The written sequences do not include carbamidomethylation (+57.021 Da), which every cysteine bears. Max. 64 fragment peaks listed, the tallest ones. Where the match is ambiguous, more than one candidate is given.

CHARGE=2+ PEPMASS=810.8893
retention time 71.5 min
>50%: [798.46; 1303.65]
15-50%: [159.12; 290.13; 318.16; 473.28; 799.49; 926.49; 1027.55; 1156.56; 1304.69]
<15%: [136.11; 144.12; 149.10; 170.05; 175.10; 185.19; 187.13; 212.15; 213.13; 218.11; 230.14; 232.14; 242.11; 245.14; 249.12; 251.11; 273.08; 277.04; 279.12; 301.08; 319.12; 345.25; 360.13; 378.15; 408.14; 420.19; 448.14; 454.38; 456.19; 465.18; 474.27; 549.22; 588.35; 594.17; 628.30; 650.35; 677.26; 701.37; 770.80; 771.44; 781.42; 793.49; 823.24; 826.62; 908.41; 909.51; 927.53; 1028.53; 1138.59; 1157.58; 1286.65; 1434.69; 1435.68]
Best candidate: WMFETQPLDQLGR - 90%
Modified residues: none; Molecular formula: C73H109N19O21S; Theoretical neutral mass: 1619.7766 Da; Share of listed intensity explained: 76%; Cleavages seen: 12 of 12; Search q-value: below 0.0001; Organism: Homo sapiens; Measured neutral mass: 1619.764 Da; Order taken from the database: none
Identified fragments:
175.10 → y1
232.14 → y2
290.13 → a2
301.08 → b2-NH3
318.16 → b2
345.25 → y3
448.14 → b3-NH3
456.19 → y4-NH3
465.18 → b3
473.28 → y4
474.27 → y4 13C
588.35 → y5
594.17 → b4
677.26 → b5-H2O
701.37 → y6
781.42 → y7-NH3
798.46 → y7
799.49 → y7 13C
823.24 → b6
908.41 → y8-H2O
909.51 → y8-NH3
926.49 → y8
927.53 → y8 13C
1027.55 → y9
1028.53 → y9 13C
1138.59 → y10-H2O
1156.56 → y10
1157.58 → y10 13C
1286.65 → y11-NH3
1303.65 → y11
1304.69 → y11 13C
1434.69 → y12
1435.68 → y12 13C

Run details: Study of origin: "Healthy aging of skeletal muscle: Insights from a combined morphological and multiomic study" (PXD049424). The sample was taken from Homo sapiens. Experimental condition: material: skeletal muscle biopsy; clinical group: healthy (no neuromuscular disorder); extract: whole tissue protein lysate, tryptic digest. Proteins were subjected to digestion with trypsin. Acquired on Orbitrap Fusion Lumos with HCD. Fragment tolerance: 0.5 m/z.